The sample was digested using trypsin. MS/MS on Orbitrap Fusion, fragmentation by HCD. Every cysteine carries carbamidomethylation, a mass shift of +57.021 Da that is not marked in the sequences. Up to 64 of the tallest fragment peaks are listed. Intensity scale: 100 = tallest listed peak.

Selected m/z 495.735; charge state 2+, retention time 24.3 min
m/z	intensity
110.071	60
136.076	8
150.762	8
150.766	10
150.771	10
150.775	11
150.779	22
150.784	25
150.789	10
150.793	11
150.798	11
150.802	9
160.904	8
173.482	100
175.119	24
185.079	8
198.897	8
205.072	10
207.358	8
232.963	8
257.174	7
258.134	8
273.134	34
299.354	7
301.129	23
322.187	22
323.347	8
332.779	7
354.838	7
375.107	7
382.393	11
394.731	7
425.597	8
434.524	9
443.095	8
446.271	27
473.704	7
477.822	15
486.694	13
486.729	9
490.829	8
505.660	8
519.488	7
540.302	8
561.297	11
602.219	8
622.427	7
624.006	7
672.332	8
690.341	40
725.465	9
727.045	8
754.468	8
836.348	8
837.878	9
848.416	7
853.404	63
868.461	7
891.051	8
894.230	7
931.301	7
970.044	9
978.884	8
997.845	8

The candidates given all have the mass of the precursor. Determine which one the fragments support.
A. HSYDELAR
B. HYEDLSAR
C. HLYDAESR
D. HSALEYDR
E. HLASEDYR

Option B. Matched b and y ion counts: 2 for A, 6 for B, 2 for C, 2 for D and 3 for E.

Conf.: 0.99
Fragment annotation:
y7: 853.404
imm H: 110.071
y6: 690.341
a2: 273.134
y4: 446.271
y1: 175.119
b2: 301.129
y5: 561.297
prec-H2O(2+): 486.729
y6-H2O: 672.332
imm Y: 136.076